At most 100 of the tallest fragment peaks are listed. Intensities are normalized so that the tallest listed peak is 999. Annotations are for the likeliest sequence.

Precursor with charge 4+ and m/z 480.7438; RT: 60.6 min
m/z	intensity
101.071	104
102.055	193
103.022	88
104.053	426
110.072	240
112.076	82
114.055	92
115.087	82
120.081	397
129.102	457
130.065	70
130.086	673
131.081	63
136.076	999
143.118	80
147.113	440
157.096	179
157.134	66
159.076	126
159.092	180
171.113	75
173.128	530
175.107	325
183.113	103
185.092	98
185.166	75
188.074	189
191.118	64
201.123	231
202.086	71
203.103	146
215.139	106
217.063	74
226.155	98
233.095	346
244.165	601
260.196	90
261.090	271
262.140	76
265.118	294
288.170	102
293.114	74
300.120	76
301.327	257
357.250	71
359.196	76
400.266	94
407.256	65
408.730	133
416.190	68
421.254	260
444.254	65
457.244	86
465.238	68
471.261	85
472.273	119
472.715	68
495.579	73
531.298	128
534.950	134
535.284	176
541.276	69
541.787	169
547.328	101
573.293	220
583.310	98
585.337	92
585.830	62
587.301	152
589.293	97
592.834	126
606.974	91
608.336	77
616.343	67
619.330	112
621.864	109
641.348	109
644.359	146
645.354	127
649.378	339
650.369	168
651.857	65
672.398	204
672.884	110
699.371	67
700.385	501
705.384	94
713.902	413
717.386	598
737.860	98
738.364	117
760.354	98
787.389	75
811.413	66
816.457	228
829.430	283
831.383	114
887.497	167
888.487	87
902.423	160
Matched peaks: 101.071 is imm Q; 104.053 is imm M; 129.102 is y1-H2O; 130.086 is y1-NH3; 147.113 is y1; 159.092 is imm W; 175.107 is a2; 185.092 is b2-H2O; 203.103 is b2; 226.155 is y2-H2O; 244.165 is y2; 300.120 is b3-H2O; 359.196 is y5^2; 408.730 is y6^2; 444.254 is y7^2; 472.715 is b9-H2O^2; 534.950 is y14^3; 535.284 is y14^3+i; 573.293 is y15^3; 606.974 is y16^3; 717.386 is y5; 816.457 is y6; 887.497 is y7
Likeliest peptide: TTDSRVQACAAVWRMPK (confident)
PTMs: none | Calculated monoisotopic mass: 1918.9506 Da | Precursor mass error: -2.3 ppm | Explained intensity: 32% | Cleavages seen: 8 of 16 | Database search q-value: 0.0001 | Neutral mass: 1918.946 Da

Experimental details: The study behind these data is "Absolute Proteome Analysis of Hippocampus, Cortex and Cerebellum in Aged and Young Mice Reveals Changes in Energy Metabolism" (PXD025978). Sample source (organism): Mus musculus. Conditions of this sample: strain: C57BL/10J; extract: SDS lysate, MED FASP LysC and trypsin digest. Digested with trypsin. Note that the data were acquired on Q Exactive HF with HCD fragmentation.